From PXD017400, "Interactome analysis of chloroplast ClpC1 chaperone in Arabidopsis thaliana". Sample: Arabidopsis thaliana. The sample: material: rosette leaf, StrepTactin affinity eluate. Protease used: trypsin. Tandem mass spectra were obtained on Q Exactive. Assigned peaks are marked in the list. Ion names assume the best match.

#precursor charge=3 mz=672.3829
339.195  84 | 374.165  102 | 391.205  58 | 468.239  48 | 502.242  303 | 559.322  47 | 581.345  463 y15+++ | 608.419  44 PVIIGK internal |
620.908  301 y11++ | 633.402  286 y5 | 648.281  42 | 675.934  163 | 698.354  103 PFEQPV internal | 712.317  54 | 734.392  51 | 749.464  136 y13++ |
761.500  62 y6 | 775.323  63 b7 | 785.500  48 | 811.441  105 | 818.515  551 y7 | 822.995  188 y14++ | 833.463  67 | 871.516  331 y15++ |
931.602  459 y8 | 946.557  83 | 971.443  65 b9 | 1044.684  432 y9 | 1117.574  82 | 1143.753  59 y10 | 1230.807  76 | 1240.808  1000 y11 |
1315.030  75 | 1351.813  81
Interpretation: TGDPFEQPVIIGKPYILK
Posterior probability: 99%
Modified residues: none
Elemental formula: C96H151N21O26
Calculated mass: 2014.1139 Da
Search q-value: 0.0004
Observed mass: 2014.127 Da
Residues whose order the peaks leave open: T1-D3, E6-Q7, P14-K18